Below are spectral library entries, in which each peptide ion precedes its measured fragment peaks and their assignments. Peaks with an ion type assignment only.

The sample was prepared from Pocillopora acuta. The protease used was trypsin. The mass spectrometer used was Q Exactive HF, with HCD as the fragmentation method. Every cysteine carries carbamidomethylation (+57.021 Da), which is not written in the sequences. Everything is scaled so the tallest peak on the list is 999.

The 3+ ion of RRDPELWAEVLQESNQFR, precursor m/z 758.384
159.092 (388) immonium W
175.119 (800) y1
214.622 (446) b3^2+
375.202 (388) b6-H2O^2+
511.250 (255) y8^2+
577.291 (999) b9^2+
626.827 (396) b10^2+
651.323 (464) y5
683.370 (338) b11^2+
747.394 (354) b12^2+
750.394 (303) b6-NH3
752.385 (265) precursor-H2O^3+
752.713 (712) precursor-NH3^3+
780.361 (510) y6
866.425 (340) y14-NH3^2+
908.418 (759) y7
923.455 (337) y15^2+
1021.506 (834) y8
1120.569 (480) y9
1249.635 (475) y10
1320.646 (257) y11
ID confidence: 99%

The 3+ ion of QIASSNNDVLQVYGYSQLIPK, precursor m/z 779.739
214.155 (173) a2
226.155 (136) y2-H2O
242.150 (402) b2
244.166 (999) y2
329.182 (149) internal SQL
357.251 (156) y3
685.420 (104) y6
698.312 (93) b7-NH3
812.352 (170) b8-H2O
813.340 (145) b8-NH3
830.360 (379) b8
905.512 (398) y8
911.417 (214) b9-H2O
912.409 (254) b9-NH3
929.435 (465) b9
1024.519 (125) b10-H2O
1025.502 (121) b10-NH3
1042.516 (113) b10
1068.571 (521) y9
1153.562 (96) b11-NH3
1167.644 (209) y10
1170.576 (179) b11
ID confidence: 99%

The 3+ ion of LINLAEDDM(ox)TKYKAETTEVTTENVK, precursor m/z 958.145
199.180 (780) a2
227.175 (464) b2
299.171 (208) internal NLA
341.218 (999) b3
360.223 (178) y3
412.257 (249) internal INLA
454.303 (182) b4
590.307 (154) y5
691.369 (331) y6
790.423 (202) y7
919.462 (248) y8
920.446 (180) y24^3+
1020.503 (277) y9
1110.011 (187) y19^2+
1121.570 (298) y10
1142.549 (419) y20-CH4SO^2+
1174.552 (415) y20^2+
1210.067 (647) y21^2+
1250.604 (260) y11
1266.609 (287) y22^2+
1291.633 (278) y23-CH4SO^2+
1314.596 (154) y23-H2O^2+
1315.122 (156) y23-NH3^2+
1321.656 (409) y12
1323.627 (532) y23^2+
1449.725 (183) y13
ID confidence: 99%

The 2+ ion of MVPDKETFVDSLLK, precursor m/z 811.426
120.081 (660) immonium F
129.102 (999) y1-H2O
130.086 (220) y1-NH3
147.113 (408) y1
203.121 (505) a2
231.117 (170) b2
260.197 (146) y2
341.181 (160) internal PDK
460.314 (138) y4
470.223 (133) internal PDKE
571.271 (111) internal PDKET
590.339 (218) y10^2+
687.373 (131) y12-H2O^2+
696.375 (777) y12^2+
821.489 (102) y7
922.531 (233) y8
1033.544 (89) y9-H2O
1051.567 (341) y9
1179.660 (107) y10
1294.698 (73) y11
1391.734 (264) y12
ID confidence: 99%

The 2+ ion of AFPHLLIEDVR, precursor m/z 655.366
102.055 (262) immonium E
110.072 (547) immonium H
120.081 (881) immonium F
175.119 (306) y1
191.118 (217) a2
274.187 (999) y2
348.203 (158) internal PHL
497.788 (329) y8^2+
518.258 (96) y4
537.316 (384) y9-H2O^2+
546.314 (305) y9^2+
566.311 (101) b5
631.345 (172) y5
744.427 (462) y6
857.510 (609) y7
994.562 (211) y8
1091.618 (186) y9
ID confidence: 99%